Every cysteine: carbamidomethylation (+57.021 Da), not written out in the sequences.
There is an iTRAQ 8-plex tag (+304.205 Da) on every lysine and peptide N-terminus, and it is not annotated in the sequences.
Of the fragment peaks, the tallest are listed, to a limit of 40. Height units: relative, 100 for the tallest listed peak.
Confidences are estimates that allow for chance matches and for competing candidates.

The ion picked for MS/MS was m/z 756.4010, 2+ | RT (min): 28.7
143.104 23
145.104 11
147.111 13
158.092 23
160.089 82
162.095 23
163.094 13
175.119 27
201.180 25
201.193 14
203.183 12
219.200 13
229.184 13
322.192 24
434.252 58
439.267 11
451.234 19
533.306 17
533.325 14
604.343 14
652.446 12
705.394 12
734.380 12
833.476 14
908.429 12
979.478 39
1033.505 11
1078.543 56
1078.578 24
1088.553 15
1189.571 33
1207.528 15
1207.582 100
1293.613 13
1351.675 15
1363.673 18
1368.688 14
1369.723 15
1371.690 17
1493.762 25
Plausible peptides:
* EVATQVEEFR (confidence 0.99)
Mods: only the fixed ones | Formula: C59[13C]7H106N17[15N]O22 | Theoretical neutral mass: 1510.7934 Da | Bond coverage: 7 of 9 | Protein: DNA-directed RNA polymerase, mitochondrial (Polrmt, Q8BKF1) | Protein positions: 929-938 | Organism: Mus musculus | Observed mass: 1510.787 Da
Ions assigned:
143.104 23 ?
145.104 11 ?
147.111 13 ?
158.092 23 y1-NH3
160.089 82 ?
162.095 23 ?
163.094 13 ?
175.119 27 y1
201.180 25 ?
201.193 14 ?
203.183 12 ?
219.200 13 ?
229.184 13 ?
322.192 24 y2
434.252 58 b1
439.267 11 ?
451.234 19 y3
533.306 17 ?
533.325 14 b2
604.343 14 ?
652.446 12 ?
705.394 12 ?
734.380 12 ?
833.476 14 b5
908.429 12 y7
979.478 39 y8
1033.505 11 ?
1078.543 56 y9
1078.578 24 ?
1088.553 15 ?
1189.571 33 ?
1207.528 15 ?
1207.582 100 ?
1293.613 13 ?
1351.675 15 ?
1363.673 18 ?
1368.688 14 ?
1369.723 15 ?
1371.690 17 ?
1493.762 25 ?

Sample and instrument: Species: Mus musculus. Recorded for this sample: material: cultured fibroblast cells; time: 24 h treatment; medium: DMEM with 10% fetal bovine serum; mixed in run: normal NIH-3T3 and Ras-transformed NIH-3T3 cells treated with vehicle (DMSO), geldanamycin, PU-H71 or pochoxime A. Digestion: trypsin. Mass spectrometer: TripleTOF 5600.